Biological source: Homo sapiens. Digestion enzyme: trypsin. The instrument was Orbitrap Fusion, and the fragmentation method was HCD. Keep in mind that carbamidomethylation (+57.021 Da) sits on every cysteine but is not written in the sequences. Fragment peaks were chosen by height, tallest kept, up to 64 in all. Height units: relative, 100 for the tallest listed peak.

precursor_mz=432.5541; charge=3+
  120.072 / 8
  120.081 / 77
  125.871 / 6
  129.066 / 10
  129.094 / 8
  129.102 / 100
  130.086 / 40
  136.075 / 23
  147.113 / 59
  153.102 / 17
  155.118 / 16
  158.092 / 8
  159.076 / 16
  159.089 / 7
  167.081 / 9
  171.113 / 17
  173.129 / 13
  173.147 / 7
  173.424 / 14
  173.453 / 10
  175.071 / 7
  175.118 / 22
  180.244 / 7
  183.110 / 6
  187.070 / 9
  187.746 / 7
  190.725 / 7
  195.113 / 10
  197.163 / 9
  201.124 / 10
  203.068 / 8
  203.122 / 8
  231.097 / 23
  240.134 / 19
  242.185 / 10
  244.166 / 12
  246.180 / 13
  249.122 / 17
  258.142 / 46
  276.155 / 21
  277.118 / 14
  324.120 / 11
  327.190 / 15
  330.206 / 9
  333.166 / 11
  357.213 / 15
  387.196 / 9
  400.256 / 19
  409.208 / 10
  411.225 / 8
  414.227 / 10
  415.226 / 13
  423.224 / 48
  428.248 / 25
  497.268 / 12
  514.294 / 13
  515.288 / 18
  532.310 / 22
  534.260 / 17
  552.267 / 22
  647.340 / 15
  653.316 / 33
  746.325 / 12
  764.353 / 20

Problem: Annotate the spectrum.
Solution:
147.113 → y1+
276.155 → y2+
423.224 → y3+
552.267 → y4+
653.316 → y5+
242.185 → b2+
357.213 → b3+
428.248 → b4+
515.288 → b5+
258.142 → b5++
129.102 → y1-H2O+
130.086 → y1-NH3+
534.260 → y4-H2O+
764.353 → y6-NH3+
411.225 → b4-NH3+
497.268 → b5-H2O+
400.256 → a4+
159.076 → int. AS
187.070 → int. DA
231.097 → int. TE
249.122 → int. EF-CO
277.118 → int. EF
120.081 → imm F

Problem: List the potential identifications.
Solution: KIDASQTEFEK, probability 0.99

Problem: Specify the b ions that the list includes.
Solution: b2, b3, b4 and b5.

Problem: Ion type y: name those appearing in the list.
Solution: y1, y2, y3, y4 and y5.

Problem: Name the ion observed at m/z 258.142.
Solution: The m/z 258.142 peak is b5++, meaning the first 5 residues (KIDAS), charge 2+.

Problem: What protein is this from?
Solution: Protein transport protein Sec31A (SEC31A, O94979), residues 461 to 471.